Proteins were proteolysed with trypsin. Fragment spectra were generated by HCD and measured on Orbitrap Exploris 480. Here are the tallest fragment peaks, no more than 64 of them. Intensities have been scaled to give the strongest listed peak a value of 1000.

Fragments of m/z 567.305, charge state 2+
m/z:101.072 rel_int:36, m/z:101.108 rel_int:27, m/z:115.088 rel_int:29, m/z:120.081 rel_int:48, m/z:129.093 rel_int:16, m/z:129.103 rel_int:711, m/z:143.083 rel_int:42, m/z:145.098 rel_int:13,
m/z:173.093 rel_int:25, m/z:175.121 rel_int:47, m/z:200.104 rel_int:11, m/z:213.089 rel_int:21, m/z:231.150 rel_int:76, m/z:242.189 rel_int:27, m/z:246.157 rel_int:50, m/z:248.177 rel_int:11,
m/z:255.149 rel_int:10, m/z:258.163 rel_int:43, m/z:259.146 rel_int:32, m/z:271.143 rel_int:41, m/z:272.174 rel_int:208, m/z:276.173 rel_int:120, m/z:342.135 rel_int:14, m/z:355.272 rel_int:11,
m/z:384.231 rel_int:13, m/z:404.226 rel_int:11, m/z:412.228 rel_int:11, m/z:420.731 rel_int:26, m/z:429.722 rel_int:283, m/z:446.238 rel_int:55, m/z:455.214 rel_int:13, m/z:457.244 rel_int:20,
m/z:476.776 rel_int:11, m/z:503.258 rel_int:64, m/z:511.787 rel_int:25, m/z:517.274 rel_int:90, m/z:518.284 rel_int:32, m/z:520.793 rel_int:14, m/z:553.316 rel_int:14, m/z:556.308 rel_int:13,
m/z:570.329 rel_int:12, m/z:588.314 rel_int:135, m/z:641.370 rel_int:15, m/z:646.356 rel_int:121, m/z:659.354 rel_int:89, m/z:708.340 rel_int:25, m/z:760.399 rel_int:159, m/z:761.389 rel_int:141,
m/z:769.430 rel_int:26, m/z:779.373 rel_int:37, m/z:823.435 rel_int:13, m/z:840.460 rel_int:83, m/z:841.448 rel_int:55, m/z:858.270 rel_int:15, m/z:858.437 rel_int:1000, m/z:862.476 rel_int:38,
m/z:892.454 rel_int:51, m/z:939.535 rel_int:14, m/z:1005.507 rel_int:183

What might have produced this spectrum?
KFPDELQTR - 99%

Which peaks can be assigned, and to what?
- 101.07: imm. Q
- 101.11: a1
- 120.08: imm. F
- 175.12: y1
- 213.09: int(PD)
- 248.18: a2
- 258.16: b2-H2O
- 259.15: b2-NH3
- 276.17: b2
- 342.14: int(PDE)
- 404.23: y3
- 429.72: b7++
- 455.21: int(PDEL)
- 503.26: y8++
- 646.36: y5
- 761.39: y6
- 858.44: b7
- 1005.51: y8
Looks chimeric with: AAQIKEQAVTAAAAEAR (3+), giving b2 143.08, y2 246.16, b3 271.14, y4 446.24, y5 517.27, y6 588.31, b6 641.37, y7 659.35, y8 760.40, b7 769.43, b8 840.46, b9 939.54